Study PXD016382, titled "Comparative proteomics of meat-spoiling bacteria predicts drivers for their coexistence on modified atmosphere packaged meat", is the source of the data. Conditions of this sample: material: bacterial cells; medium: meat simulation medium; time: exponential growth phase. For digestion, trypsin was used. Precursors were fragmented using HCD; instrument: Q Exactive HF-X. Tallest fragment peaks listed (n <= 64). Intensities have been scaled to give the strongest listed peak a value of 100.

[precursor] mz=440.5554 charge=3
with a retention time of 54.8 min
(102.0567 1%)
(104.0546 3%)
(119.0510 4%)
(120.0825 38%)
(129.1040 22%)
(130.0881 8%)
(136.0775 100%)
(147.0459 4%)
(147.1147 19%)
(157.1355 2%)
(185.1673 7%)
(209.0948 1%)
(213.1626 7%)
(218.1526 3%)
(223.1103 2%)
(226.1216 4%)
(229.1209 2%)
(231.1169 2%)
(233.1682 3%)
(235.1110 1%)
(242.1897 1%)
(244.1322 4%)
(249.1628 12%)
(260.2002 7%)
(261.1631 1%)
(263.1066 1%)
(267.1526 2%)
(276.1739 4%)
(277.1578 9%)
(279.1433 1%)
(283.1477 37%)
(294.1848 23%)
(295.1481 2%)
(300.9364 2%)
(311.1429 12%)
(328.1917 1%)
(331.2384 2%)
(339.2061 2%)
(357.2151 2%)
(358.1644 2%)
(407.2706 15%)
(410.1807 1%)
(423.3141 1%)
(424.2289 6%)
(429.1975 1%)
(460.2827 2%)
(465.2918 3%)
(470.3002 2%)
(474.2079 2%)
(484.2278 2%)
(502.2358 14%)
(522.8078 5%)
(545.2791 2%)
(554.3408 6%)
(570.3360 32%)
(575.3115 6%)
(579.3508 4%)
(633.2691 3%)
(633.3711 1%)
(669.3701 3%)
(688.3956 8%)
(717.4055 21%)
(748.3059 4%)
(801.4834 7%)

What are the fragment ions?
y1 at 147.1147 | y2 at 260.2002 | y3 at 407.2706 | y4 at 554.3408 | y5 at 669.3701 | y1-H2O at 129.1040 | y1-NH3 at 130.0881 | y2-H2O at 242.1897 | b4-H2O at 502.2358 | b6-H2O at 748.3059 | a1 at 102.0567 | imm. M at 104.0546 | imm. F at 120.0825

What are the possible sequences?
{"EFKDMDFFLK": 0.99}
Probably mixed in: YLDKLIDELAK/3 at m/z 440.92, with y2 at 218.1526 | b2 at 277.1578 | y3 at 331.2384 | y4 at 460.2827 | y5 at 575.3115 | b5 at 633.3711 | y6 at 688.3956 | y7 at 801.4834